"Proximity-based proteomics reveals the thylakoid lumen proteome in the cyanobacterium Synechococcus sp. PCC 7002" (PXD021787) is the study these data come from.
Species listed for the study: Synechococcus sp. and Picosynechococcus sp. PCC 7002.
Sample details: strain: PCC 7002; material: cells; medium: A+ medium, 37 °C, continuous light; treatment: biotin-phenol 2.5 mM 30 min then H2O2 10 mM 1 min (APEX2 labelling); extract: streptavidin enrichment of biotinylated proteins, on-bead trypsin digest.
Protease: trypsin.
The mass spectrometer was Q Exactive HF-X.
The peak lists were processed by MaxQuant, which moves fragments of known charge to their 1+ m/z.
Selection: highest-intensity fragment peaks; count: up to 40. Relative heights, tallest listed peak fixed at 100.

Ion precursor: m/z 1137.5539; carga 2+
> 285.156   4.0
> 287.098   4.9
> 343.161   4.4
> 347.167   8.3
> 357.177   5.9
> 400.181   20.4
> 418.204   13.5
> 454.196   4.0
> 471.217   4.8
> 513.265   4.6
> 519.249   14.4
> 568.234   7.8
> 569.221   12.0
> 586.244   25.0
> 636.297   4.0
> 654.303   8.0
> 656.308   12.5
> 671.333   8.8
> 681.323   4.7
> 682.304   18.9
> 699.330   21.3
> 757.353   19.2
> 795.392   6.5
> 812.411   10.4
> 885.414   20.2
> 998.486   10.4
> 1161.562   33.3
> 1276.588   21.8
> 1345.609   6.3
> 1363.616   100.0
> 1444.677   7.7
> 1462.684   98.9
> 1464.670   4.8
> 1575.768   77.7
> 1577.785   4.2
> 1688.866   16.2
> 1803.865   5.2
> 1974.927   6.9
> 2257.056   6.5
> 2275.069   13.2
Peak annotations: 285.156 LGN internal, 287.098 GND internal, 343.161 NDI internal, 347.167 y3, 357.177 b4, 400.181 LGND internal, 418.204 y4, 454.196 b5-NH3, 471.217 b5, 519.249 y5, 568.234 b6-H2O, 569.221 b6-NH3, 586.244 b6, 656.308 y6, 671.333 a7, 681.323 b7-H2O, 682.304 y12 2+, 699.330 b7, 757.353 y7, 795.392 b8-NH3, 812.411 b8, 885.414 y8, 998.486 y9, 1161.562 y10, 1276.588 b12, 1345.609 y12-H2O, 1363.616 y12, 1444.677 y13-H2O, 1462.684 y13, 1575.768 y14, 1688.866 y15, 1803.865 y16, 1974.927 y18
Candidates:
  DALGNDIIVSDYLQTHTAGDR (99%)
Formula: C96H152N28O36
Precursor error: +0.4 ppm
Backbone bonds with an ion: 15 of 20
From protein: Cytochrome b6-f complex iron-sulfur subunit (petC, P26292)
Location: 58-78